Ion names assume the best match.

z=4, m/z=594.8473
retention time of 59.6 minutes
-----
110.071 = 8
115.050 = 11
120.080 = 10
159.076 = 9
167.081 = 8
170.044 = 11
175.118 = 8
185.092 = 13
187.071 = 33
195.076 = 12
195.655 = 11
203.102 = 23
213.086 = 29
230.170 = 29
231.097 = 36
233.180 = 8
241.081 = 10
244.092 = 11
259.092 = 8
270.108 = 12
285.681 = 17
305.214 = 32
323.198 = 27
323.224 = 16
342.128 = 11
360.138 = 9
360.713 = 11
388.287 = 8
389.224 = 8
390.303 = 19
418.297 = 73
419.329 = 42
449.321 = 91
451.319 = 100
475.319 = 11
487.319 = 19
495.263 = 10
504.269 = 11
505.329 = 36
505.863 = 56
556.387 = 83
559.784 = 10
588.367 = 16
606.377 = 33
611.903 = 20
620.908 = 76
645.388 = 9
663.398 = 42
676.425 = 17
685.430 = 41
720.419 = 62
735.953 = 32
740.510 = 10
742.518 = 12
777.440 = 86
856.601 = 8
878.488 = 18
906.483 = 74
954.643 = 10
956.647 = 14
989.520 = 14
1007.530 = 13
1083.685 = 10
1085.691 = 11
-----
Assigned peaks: nothing assigned
Putative IDs: not identified

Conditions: Species sampled: Homo sapiens. Enzymatic digestion was performed using trypsin. Data were collected with HCD fragmentation on Orbitrap Exploris 480.